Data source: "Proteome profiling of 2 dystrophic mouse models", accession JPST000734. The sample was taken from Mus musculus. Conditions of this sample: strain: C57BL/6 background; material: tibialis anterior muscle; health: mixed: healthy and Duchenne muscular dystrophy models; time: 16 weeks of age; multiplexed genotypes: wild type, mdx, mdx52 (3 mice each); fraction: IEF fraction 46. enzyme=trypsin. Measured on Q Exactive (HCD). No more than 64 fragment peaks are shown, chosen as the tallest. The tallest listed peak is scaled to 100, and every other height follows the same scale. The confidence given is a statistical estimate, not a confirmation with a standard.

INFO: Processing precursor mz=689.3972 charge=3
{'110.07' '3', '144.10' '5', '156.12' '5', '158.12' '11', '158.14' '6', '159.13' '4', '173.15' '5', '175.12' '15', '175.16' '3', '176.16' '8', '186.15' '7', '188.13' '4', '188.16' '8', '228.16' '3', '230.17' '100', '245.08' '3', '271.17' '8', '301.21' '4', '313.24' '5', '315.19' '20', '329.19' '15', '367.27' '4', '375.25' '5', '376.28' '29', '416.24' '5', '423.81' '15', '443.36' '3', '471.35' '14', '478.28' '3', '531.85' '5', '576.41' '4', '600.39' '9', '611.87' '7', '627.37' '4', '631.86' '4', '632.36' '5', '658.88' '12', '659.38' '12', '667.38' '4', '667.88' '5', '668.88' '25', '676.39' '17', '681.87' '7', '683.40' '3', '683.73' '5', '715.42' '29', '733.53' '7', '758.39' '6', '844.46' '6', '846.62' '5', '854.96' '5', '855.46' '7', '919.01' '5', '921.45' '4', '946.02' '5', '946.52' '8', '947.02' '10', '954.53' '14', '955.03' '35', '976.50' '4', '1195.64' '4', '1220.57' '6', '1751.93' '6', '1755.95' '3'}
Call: K[TMT6plex]LEDEC[Carbamidomethyl]SELK[TMT6plex]K[TMT6plex] (confident)
Elemental formula: C81[13C]12H159N18[15N]3O28S | Calculated monoisotopic mass: 2065.1698 Da | Matched intensity: 46% | Order not shown by the fragments: S7-E8
Marked peaks: 230.17 [cleaved tag] | 376.28 [y1] | 715.42 [b4] | 676.39 [y7++] | 423.81 [y3++] | 471.35 [b2] | 600.39 [b3] | 855.46 [y10++ iso1] | 611.87 [y6++] | 733.53 [y2] | 844.46 [b5] | 1220.57 [b8] | 531.85 [y5++] | 846.62 [y3] | 683.73 [precursor-NH3+++] | 667.88 [y7-H2O++ iso1] | 854.96 [y10++] | 367.27 [y2++] | 667.38 [y7-H2O++] | 443.36 [a2] | 683.40 [precursor-H2O+++]